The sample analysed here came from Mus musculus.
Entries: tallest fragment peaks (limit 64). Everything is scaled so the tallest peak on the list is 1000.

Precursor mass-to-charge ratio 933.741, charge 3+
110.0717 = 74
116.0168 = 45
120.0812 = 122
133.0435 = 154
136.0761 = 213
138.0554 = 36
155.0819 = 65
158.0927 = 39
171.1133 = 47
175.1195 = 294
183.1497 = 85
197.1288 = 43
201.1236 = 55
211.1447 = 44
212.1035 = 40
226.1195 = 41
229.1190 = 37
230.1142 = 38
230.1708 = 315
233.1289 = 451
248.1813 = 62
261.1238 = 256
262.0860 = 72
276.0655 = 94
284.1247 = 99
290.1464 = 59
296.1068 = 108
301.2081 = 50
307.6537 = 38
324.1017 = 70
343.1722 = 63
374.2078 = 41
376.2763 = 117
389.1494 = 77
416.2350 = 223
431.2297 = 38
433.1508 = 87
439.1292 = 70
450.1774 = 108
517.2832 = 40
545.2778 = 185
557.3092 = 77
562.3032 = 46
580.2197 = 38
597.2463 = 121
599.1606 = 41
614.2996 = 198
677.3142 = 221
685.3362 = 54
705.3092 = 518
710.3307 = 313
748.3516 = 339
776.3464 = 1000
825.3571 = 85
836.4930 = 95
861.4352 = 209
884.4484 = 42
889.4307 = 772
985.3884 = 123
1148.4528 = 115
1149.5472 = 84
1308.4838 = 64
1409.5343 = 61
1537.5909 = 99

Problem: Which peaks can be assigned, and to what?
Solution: {"y1": 175.12, "y2": 290.15, "y3": 450.18, "y4": 597.25, "y5": 710.33, "y6": 825.36, "y7": 985.39, "y8": 1148.45, "y9": 1308.48, "y10": 1409.53, "y12": 1537.59, "b1": 301.21, "b2": 416.24, "b3": 545.28, "b4": 705.31, "b5": 776.35, "b6": 889.43, "b8": 1149.55, "y1-NH3": 158.09, "y3-NH3": 433.15, "y4-NH3": 580.22, "a3": 517.28, "a4": 677.31, "a5": 748.35, "a6": 861.44, "int. LG": 171.11, "int. LP-CO": 183.15, "int. DL-CO": 201.12, "int. LP": 211.14, "int. GAT-H2O": 212.10, "int. DL": 229.12, "int. GAT": 230.11, "int. PY-CO": 233.13, "int. PY": 261.12, "int. TC(+57.02)": 262.09, "int. C(+57.02)D": 276.07, "int. C(+57.02)Y-CO": 296.11, "int. C(+57.02)Y": 324.10, "int. LPY": 374.21, "int. C(+57.02)DL": 389.15, "int. PYLG": 431.23, "int. YC(+57.02)D": 439.13, "int. C(+57.02)YC(+57.02)D": 599.16, "immonium F": 120.08, "immonium C(cam)": 133.04, "immonium Y": 136.08, "intact tag": 230.17}

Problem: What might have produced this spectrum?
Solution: (+229.16)-ADEC(+57.02)ALPYLGATC(+57.02)YC(+57.02)DLFC(+57.02)N(+0.98)R
Confidence: 0.99

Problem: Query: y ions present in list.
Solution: y1, y2, y3, y4, y5, y6, y7, y8, y9, y10 and y12.

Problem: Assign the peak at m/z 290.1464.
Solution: mz=290.1464; ion=y2; description=the last 2 residues (NR), charge 1+